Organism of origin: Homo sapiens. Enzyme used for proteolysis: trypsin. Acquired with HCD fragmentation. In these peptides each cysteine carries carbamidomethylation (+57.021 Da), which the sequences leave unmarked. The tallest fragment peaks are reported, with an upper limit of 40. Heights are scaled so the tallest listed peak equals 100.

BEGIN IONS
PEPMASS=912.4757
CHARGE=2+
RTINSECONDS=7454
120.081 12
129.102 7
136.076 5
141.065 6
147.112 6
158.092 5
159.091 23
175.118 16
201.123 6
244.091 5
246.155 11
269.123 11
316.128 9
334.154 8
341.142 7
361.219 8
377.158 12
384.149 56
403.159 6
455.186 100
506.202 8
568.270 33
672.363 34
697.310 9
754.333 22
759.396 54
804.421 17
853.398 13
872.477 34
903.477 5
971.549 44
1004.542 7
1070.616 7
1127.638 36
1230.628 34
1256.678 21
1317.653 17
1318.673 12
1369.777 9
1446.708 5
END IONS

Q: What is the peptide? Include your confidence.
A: (+43.01)-PQDALEGVVLSPSLEAR (almost certain, 99%)

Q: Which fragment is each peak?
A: y1 = 175.118; y2 = 246.155; y6 = 672.363; y7 = 759.396; y8 = 872.477; y9 = 971.549; y10 = 1070.616; y11 = 1127.638; y12 = 1256.678; b1 = 141.065; b2 = 269.123; b3 = 384.149; b4 = 455.186; b5 = 568.270; b6 = 697.310; b7 = 754.333; b8 = 853.398; y1-NH3 = 158.092; precursor-H2O 2+ = 903.477; int LS = 201.123; int QD = 244.091

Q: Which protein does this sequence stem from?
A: ATPase family AAA domain-containing protein 3A (ATAD3A, Q9NVI7), residues 311 to 327.